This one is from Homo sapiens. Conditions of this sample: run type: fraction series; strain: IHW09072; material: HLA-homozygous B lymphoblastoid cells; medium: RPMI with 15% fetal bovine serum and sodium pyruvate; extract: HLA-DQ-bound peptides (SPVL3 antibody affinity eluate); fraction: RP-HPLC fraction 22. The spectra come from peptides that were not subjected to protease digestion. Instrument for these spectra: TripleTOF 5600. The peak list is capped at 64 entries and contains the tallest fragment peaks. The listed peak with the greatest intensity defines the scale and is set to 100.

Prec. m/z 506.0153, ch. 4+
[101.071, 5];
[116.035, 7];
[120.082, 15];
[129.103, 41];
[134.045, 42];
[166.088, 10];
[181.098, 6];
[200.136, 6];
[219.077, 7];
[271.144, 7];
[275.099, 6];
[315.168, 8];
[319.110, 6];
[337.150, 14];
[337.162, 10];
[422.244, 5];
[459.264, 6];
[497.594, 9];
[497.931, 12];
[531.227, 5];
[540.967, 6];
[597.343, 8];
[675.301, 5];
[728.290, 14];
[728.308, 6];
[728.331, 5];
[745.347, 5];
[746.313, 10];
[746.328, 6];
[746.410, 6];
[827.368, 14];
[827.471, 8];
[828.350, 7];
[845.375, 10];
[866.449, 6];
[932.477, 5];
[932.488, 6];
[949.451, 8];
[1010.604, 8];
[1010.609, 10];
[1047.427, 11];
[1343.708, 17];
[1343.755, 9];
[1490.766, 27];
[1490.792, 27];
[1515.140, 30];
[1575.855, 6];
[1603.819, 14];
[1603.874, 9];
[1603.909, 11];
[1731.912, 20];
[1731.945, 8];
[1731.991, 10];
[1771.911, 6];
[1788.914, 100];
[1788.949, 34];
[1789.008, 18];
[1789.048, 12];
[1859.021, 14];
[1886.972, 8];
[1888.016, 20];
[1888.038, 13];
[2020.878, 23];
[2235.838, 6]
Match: AKDVKFGADARALM(ox)LQGVD, confident
Mods: oxidation on M14 | Formula: C87H145N25O28S | Calculated mass: 2020.0412 Da | Precursor mass error: -4.5 ppm | Bond coverage: 10 of 18 | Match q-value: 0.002 | Species: Homo sapiens | Measured neutral mass: 2020.032 Da
Annotation: 134.05: y1 +D, 200.14: b2 +AK, 315.17: b3 +D, 746.41: b7, 932.49: b9 +AD, 1343.76: b13, 1490.77: b14 +M(ox), 497.59: b14 3+, 1603.87: b15 +L, 1731.91: b16 +Q, 866.45: b16 2+, 1788.95: b17 +G, 1888.02: b18 +V, 116.04: y1-H2O, 1771.91: b17-NH3, 101.07: imm Q, 120.08: imm F, 497.93: b14 3+ M+1